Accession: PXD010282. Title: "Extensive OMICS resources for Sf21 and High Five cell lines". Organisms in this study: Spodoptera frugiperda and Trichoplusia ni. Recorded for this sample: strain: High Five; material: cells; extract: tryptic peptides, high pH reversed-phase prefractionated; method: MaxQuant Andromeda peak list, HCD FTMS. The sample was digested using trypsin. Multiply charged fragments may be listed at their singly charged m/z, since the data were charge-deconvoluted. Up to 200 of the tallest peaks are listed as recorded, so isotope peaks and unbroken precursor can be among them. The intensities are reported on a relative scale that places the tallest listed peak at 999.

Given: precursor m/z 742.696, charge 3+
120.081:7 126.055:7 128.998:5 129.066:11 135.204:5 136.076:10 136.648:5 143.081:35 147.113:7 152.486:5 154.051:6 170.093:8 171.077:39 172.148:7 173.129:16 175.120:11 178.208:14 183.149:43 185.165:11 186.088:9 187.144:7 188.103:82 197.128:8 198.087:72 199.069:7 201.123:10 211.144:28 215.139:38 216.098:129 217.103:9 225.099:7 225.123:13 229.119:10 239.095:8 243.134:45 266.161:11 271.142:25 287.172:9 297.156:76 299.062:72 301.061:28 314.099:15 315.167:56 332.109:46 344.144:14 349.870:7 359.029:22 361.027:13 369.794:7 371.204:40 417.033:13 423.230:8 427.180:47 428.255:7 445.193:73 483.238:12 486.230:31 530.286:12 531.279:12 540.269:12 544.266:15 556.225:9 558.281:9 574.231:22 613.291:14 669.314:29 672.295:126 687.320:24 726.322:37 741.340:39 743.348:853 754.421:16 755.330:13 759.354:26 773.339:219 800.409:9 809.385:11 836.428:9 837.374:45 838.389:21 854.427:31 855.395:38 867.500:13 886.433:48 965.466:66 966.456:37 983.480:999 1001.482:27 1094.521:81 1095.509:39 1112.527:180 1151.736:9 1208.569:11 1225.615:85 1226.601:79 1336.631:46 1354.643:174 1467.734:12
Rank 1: NTVLDDTIELEPLTGEDSHK [0.99]
Modifications: none
Explained intensity: 63%
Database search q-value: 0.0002
From protein: PCNA-associated factor (LOC113508876, A0A7E5X545)
Protein positions: 113-132
Species: Trichoplusia ni
Neutral mass: 2225.066 Da
Marked peaks: 147.113 is y1 | 173.129 is int TV-CO | 183.149 is int PL-CO | 187.144 is int TI-CO | 188.103 is a2 | 197.128 is int TI-H2O | 198.087 is b2-H2O | 199.069 is b2-NH3 | 201.123 is int TV | 211.144 is int PL | 215.139 is int TI | 216.098 is b2 | 217.103 is b2 isotope | 225.099 is int SH | 225.123 is int IE-H2O | 229.119 is int LD | 243.134 is int IE | 266.161 is y2-H2O | 287.172 is a3 | 297.156 is b3-H2O | 314.099 is int DDT-H2O | 315.167 is b3 | 332.109 is int DDT | 344.144 is int LDD | 371.204 is y3 | 428.255 is b4 | 445.193 is int LDDT | 483.238 is y9-H2O(2+) | 486.230 is y4 | 669.314 is y12-NH3(2+) | 672.295 is y6 | 755.330 is y7-H2O | 759.354 is b7 | 773.339 is y7 | 854.427 is b8-H2O | 886.433 is y8 | 965.466 is y9-H2O | 966.456 is y9-NH3 | 983.480 is y9 | 1001.482 is b9 | 1094.521 is y10-H2O | 1112.527 is y10 | 1225.615 is y11 | 1336.631 is y12-H2O | 1354.643 is y12 | 1467.734 is y13